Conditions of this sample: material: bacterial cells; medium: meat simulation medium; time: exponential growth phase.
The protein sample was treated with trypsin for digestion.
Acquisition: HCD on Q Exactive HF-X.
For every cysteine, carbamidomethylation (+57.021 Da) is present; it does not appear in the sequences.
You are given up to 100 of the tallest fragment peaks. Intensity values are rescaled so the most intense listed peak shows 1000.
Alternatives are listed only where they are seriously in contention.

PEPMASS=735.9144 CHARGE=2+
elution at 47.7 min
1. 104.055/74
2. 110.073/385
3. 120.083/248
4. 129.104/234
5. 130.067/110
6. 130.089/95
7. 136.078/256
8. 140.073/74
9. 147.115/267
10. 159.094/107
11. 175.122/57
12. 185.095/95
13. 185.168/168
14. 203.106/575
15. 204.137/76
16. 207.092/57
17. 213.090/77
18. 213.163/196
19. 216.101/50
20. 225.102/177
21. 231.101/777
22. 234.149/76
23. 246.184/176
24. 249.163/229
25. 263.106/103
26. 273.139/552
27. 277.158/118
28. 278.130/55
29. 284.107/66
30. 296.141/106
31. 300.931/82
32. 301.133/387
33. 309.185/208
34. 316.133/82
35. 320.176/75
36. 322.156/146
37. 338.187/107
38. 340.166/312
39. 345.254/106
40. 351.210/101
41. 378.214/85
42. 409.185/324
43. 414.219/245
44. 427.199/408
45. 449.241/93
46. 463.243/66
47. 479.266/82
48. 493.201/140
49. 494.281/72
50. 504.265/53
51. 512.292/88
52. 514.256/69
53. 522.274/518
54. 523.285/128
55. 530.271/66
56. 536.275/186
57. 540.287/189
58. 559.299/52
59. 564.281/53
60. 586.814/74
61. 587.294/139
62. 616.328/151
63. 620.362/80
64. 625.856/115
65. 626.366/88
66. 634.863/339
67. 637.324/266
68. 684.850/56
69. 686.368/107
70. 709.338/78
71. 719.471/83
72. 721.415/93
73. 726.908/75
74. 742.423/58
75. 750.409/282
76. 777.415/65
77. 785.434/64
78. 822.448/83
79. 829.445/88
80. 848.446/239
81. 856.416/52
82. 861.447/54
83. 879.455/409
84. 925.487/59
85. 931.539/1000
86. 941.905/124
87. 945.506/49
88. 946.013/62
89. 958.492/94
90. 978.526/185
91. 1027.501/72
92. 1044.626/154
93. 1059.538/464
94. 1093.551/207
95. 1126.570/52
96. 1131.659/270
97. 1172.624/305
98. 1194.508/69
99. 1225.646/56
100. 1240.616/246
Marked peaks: H immonium (110.073); F immonium (120.083); y1-H2O (129.104); y1-NH3 (130.089); y1 (147.115); b2-H2O (185.095); b2 (203.106); y2 (246.184); int HSI-H2O (320.176); b3-H2O (322.156); int HSI (338.187); b3 (340.166); y3 (345.254); b4-H2O (409.185); b4 (427.199); a5 (512.292); b10++ (514.256); b5-H2O (522.274); b5 (540.287); int PDAFGV (587.294); y12-H2O++ (625.856); y12++ (634.863); precursor-H2O++ (726.908); y9 (931.539); b10 (1027.501); y10 (1044.626); b11 (1126.570); y11 (1131.659); b12 (1225.646)
Hits:
1. TTHSIPDAFGVVVK [99%]
Modified residues: none
Elemental formula: C67H107N17O20
Monoisotopic mass: 1469.7878 Da
Precursor mass error: +17.9 ppm
Bond coverage: 8 of 13
From protein: Ribonuclease J (rnjA, A0A1D2KE14)
Residues the ladder does not order: P6-G10
Apparently also in the isolation window: TEFDVELTSAGSSK (2+, m/z 735.86): b2 (231.101); y2 (234.149); y5 (449.241); b4 (493.201); y6 (536.275); y7 (637.324); y8 (750.409); y9 (879.455); y10 (978.526); y11 (1093.551); y12 (1240.616)